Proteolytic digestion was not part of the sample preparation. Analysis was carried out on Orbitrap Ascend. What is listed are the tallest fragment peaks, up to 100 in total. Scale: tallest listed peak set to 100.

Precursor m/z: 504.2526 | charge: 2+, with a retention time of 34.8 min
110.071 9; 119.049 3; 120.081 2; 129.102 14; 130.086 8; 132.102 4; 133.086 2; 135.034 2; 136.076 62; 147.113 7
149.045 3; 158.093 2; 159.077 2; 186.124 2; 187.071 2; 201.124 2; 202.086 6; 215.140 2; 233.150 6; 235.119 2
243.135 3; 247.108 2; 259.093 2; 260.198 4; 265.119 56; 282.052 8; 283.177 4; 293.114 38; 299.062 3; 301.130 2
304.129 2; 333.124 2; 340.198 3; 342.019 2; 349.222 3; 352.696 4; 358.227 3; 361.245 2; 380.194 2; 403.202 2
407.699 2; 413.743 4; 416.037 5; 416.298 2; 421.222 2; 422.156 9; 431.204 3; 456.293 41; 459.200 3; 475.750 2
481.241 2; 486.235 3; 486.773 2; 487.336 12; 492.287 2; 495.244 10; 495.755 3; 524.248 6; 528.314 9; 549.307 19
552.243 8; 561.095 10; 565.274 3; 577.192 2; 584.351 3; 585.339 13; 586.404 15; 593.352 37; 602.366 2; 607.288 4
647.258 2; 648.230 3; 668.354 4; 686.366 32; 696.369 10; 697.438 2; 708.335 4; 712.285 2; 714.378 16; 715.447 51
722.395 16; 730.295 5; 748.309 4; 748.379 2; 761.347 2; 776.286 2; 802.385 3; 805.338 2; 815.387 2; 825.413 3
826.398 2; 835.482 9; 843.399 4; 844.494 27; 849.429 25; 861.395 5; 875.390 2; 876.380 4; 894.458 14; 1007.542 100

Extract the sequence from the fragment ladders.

Precursor at m/z 504.2526 and 2+, hence neutral mass 1006.491 Da.

Beginning at water plus a proton (19.018), read the y ions from the C-terminus:
y1 147.113: +128.095 = K
y2 260.198: +113.085 = L/I
y3 361.245: +101.047 = T
y4 492.287: +131.042 = M
y5 549.307: +57.020 = G
y6 686.366: +137.059 = H
y7 849.429: +163.063 = Y
Step from the final y ion to the whole peptide (MH+): 158.07 = possibly A + S, or G + T

b fragments, read from the N-terminus, starting with one proton (1.007):
b2 159.077: +158.070 = possibly A + S, or G + T
b4 459.200: +300.123 = possibly H + Y, or N + W
b6 647.258: +188.058 = possibly G + M
b7 748.309: +101.051 = T
b8 861.395: +113.086 = L/I
(MH+ - H2O) less the final b ion: 128.09 = K

Putting the steps together: [158.070 Da]YHGMTLK. This is not a full sequence. Any L could be I.

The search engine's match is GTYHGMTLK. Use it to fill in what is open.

158.070 = GT (calculated 158.069)
Peptide mass: 1006.491 Da (calculated).

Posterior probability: 99%
Assignments: 136.076 is imm(Y) | 686.366 is y6 | 849.429 is y7 | 549.307 is y5 | 129.102 is y1-H2O | 495.244 is p-H2O++ | 110.071 is imm(H) | 130.086 is y1-NH3 | 147.113 is y1 | 730.295 is b7-H2O | 861.395 is b8 | 748.309 is b7 | 668.354 is y6-H2O | 260.198 is y2 | 431.204 is b8++ | 459.200 is b4 | 159.077 is b2 | 647.258 is b6 | 403.202 is int. GMTL | 492.287 is y4 | 361.245 is y3 | 304.129 is b3-H2O
Probably co-isolated: YEEVARKL (2+), giving 132.102 is y1 | 293.114 is b2 | 416.298 is y3 | 422.156 is b3 | 487.336 is y4 | 586.404 is y5 | 715.447 is y6 | 844.494 is y7